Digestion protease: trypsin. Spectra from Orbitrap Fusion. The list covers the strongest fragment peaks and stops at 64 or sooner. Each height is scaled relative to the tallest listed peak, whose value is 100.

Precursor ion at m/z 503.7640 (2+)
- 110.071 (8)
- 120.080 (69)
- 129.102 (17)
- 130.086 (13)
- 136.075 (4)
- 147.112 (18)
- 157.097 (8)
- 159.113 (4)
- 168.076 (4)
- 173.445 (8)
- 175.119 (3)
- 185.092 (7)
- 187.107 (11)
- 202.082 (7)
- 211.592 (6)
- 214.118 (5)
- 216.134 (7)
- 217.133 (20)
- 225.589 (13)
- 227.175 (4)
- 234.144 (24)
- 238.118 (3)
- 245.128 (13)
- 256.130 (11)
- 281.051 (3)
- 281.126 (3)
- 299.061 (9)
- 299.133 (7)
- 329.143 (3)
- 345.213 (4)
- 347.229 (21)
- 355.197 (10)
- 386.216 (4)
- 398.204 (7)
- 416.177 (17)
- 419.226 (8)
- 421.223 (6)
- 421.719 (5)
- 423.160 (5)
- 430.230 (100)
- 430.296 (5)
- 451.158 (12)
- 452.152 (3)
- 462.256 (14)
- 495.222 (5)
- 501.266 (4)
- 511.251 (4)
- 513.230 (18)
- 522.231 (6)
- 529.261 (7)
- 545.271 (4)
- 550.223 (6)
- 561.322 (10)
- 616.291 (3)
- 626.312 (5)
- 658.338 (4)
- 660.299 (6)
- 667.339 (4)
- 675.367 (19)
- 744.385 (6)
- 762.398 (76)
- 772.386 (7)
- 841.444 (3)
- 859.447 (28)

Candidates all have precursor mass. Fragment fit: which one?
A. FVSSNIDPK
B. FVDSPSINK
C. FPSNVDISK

It's C: FPSNVDISK. For the b and y ions, the match counts are 3 for A, 3 for B and 12 for C.

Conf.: very strong, 99%
Matched peaks:
147.11  y1
234.14  y2
347.23  y3
462.26  y4
561.32  y5
675.37  y6
762.40  y7
859.45  y8
430.23  y8++
245.13  b2
545.27  b5
660.30  b6
129.10  y1-H2O
130.09  y1-NH3
216.13  y2-H2O
658.34  y6-NH3
744.39  y7-H2O
841.44  y8-H2O
421.22  y8-H2O++
421.72  y8-NH3++
217.13  a2
157.10  int PS-CO
185.09  int PS
202.08  int SN
214.12  int NV
281.13  int PSN-H2O
299.13  int PSN
329.14  int NVD
398.20  int PSNV
416.18  int SNVD
513.23  int PSNVD
626.31  int PSNVDI
120.08  imm(F)